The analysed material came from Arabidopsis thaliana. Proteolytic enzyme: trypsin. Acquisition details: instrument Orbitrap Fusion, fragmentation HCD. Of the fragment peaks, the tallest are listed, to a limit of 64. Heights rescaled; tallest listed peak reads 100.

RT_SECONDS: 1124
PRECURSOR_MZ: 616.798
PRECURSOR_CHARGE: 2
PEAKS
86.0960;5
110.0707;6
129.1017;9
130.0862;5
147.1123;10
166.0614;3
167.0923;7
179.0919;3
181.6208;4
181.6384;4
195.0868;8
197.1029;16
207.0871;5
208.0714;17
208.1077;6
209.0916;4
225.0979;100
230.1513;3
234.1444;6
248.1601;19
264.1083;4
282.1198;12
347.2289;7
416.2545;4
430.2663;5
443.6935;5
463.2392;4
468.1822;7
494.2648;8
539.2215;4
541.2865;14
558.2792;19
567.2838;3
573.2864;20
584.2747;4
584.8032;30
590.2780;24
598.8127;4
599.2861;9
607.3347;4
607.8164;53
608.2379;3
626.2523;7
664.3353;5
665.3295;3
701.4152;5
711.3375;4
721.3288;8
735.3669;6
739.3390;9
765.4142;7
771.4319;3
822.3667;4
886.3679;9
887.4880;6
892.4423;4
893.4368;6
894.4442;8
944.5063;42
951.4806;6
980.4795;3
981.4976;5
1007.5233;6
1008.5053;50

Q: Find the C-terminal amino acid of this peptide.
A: Residue: lysine (K).

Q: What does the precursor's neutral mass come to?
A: Computed: 1231.581 Da. Method: (m/z − 1.00728) × 2.

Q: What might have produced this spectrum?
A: SHGGEASIM[Oxidation]VTK (0.99)

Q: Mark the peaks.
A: 225.0979 (b2) | 1008.5053 (y10) | 944.5063 (y10-CH4SO) | 584.8032 (precursor-CH4SO++) | 573.2864 (y11++) | 248.1601 (y2) | 197.1029 (a2) | 541.2865 (y11-CH4SO++) | 282.1198 (b3) | 147.1123 (y1) | 739.3390 (b8) | 129.1017 (y1-H2O) | 886.3679 (b9) | 494.2648 (y4) | 721.3288 (b8-H2O) | 195.0868 (int. HG) | 765.4142 (y7) | 167.0923 (int. HG-CO) | 468.1822 (b5) | 347.2289 (y3) | 626.2523 (b7) | 887.4880 (y9-CH4SO) | 110.0707 (immonium H) | 951.4806 (y9) | 86.0960 (immonium L/I) | 207.0871 (b2-H2O) | 430.2663 (y4-CH4SO) | 443.6935 (b9++) | 701.4152 (y7-CH4SO) | 130.0862 (y1-NH3) | 539.2215 (b6) | 711.3375 (a8) | 264.1083 (b3-H2O) | 608.2379 (b7-H2O) | 230.1513 (y2-H2O)

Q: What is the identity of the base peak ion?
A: m/z 225.0979: b2, the first 2 residues (SH), charge 1+.

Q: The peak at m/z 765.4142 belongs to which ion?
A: Assignment for m/z 765.4142: y7, i.e. the last 7 residues (ASIMVTK), charge 1+.

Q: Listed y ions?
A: y1, y2, y3, y4, y7, y9, y10 and y11.